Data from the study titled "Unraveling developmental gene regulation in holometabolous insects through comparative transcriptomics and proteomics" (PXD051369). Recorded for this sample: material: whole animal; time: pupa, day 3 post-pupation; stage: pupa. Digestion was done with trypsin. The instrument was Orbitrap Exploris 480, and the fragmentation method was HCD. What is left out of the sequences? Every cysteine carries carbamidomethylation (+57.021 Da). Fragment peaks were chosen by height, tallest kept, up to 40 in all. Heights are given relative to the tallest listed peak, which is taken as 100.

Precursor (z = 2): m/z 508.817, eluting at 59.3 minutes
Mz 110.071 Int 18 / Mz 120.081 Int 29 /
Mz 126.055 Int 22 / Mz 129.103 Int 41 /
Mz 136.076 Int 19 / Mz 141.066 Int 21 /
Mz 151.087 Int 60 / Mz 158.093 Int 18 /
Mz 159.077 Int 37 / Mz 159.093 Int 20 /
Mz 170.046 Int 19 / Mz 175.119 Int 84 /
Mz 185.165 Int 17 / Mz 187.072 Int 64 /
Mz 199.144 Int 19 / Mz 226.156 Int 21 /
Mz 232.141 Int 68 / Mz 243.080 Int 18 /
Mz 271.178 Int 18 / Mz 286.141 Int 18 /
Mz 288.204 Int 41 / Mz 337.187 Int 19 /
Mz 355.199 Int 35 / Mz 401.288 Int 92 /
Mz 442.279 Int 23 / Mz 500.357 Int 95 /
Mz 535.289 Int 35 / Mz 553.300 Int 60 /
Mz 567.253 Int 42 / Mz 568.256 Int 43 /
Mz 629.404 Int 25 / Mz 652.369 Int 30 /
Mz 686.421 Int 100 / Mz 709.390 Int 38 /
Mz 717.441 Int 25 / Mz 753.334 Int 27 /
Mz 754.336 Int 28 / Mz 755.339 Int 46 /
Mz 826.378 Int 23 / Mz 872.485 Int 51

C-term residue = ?
That is arginine (R).

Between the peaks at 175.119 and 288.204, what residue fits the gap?
Gap: 113.085 | Match: leucine or isoleucine (L/I) | Residue mass: 113.084

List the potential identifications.
  VSIFKPGLR (0.98)

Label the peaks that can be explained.
| m/z | ion |
|---|---|
| 175.119 | y(1) |
| 288.204 | y(2) |
| 120.081 | imm(F) |
| 717.441 | y(6) |
| 442.279 | y(4) |
| 271.178 | y(2)-NH3 |
| 158.093 | y(1)-NH3 |
Probable second peptide in the scan: KPEPTVGEGEVLIR (3+), giving b(2) 226.156, b(3) 355.199, y(3) 401.288, y(4) 500.357, b(5) 553.300, b(6) 652.369, y(6) 686.421, b(7) 709.390, y(8) 872.485